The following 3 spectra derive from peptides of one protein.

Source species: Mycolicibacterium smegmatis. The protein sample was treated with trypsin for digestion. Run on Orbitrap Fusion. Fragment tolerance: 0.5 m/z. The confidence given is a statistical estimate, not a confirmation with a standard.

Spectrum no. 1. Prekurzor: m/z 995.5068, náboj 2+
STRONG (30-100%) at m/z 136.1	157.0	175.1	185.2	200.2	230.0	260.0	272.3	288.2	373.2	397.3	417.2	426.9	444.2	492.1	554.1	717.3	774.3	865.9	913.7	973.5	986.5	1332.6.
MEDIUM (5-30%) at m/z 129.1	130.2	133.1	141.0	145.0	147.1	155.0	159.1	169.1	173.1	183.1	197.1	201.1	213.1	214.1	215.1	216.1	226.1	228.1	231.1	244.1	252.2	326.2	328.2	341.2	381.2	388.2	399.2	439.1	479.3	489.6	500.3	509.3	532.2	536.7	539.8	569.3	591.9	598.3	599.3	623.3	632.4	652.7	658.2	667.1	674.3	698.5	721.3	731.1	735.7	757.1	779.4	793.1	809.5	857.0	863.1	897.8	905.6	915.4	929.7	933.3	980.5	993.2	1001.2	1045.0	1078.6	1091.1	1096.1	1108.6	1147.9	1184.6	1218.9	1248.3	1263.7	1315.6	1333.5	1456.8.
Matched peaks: y_1-H2O 157.0 | y_1 175.1 | b_2 260.0 | y_2 288.2 | b_3 373.2 | y_3-H2O 399.2 | y_3 417.2 | b_4 444.2 | y_4 532.2 | y_9++ 554.1 | y_12++ 717.3 | y_13++ 774.3 | y_14++ 809.5 | y_15++ 865.9 | precursor-H2O++ 986.5 | y_11 1332.6 | y_11 13C 1333.5
Peptide call: MQLALTPEEAAFRDELR (prob. 99%)

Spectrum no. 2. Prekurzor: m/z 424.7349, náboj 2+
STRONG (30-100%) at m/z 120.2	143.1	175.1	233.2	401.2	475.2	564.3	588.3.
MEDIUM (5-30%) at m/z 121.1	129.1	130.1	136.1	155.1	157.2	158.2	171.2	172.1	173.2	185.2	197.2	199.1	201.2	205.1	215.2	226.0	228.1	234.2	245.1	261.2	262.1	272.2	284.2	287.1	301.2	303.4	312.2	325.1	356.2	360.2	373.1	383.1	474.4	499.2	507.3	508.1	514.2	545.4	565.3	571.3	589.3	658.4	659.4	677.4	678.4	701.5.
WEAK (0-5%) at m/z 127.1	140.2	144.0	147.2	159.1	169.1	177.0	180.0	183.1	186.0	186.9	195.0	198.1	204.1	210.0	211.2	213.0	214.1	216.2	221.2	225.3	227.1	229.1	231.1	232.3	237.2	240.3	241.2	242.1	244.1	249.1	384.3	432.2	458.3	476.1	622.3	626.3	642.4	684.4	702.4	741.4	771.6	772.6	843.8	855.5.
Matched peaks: y_1-H2O 157.2 | y_1-NH3 158.2 | y_1 175.1 | a_2 233.2 | b_2 261.2 | y_2-NH3 287.1 | b_3-H2O 356.2 | y_3-NH3 401.2 | y_4 475.2 | y_4 13C 476.1 | b_5 545.4 | y_5-NH3 571.3 | y_5 588.3 | y_5 13C 589.3 | y_6-NH3 684.4 | y_6 701.5 | y_6 13C 702.4
Peptide call: FLLGNER (prob. 98%)

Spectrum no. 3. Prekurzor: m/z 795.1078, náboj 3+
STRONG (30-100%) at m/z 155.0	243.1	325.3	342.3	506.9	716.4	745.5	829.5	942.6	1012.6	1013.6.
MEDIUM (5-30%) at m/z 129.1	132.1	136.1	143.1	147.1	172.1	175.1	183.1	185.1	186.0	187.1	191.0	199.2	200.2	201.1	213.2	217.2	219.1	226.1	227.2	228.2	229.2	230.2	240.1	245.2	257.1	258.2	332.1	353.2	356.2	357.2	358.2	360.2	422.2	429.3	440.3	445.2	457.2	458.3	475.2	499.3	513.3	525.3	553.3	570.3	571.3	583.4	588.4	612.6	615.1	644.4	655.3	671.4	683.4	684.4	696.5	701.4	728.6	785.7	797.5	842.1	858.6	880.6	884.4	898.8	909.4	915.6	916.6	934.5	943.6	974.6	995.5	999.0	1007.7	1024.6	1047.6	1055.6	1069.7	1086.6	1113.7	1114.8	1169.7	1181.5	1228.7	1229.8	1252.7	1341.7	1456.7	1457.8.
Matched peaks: y_1-H2O or b_3++ 129.1 | y_1 147.1 | a_2 172.1 | b_2-NH3 183.1 | b_2 200.2 | a_3 229.2 | b_3-NH3 240.1 | b_3 257.1 | a_4 342.3 | b_4-NH3 353.2 | a_5 429.3 | b_5-NH3 440.3 | b_5 457.2 | y_8++ 458.3 | y_9++ 506.9 | y_4 513.3 | b_6-H2O 570.3 | b_6-NH3 571.3 | b_6 588.4 | y_11++ 615.1 | y_5 644.4 | y_12++ 671.4 | b_7-H2O 683.4 | b_7 701.4 | y_6 745.5 | y_14++ 785.7 | b_8-NH3 797.5 | y_15++ 842.1 | y_7 858.6 | y_16++ 898.8 | y_8 915.6 | y_8 13C 916.6 | y_18++ 1007.7 | y_9 1012.6 | y_9 13C 1013.6 | b_10-H2O 1024.6 | y_10 1113.7 | y_10 13C 1114.8 | y_11 1228.7 | y_11 13C 1229.8 | b_12-H2O 1252.7
Peptide call: QAGISMLLIDLDTPGITMRPIK (prob. 99%)

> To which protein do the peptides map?
Acyl-CoA dehydrogenase (MSMEI_6339, I7FN87).

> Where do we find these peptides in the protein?
MQLALTPEEAAFRDELR (1-17), QAGISMLLIDLDTPGITMRPIK (183-204), FLLGNER (240-246).

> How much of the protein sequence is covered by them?
46 out of 385 residues (12%).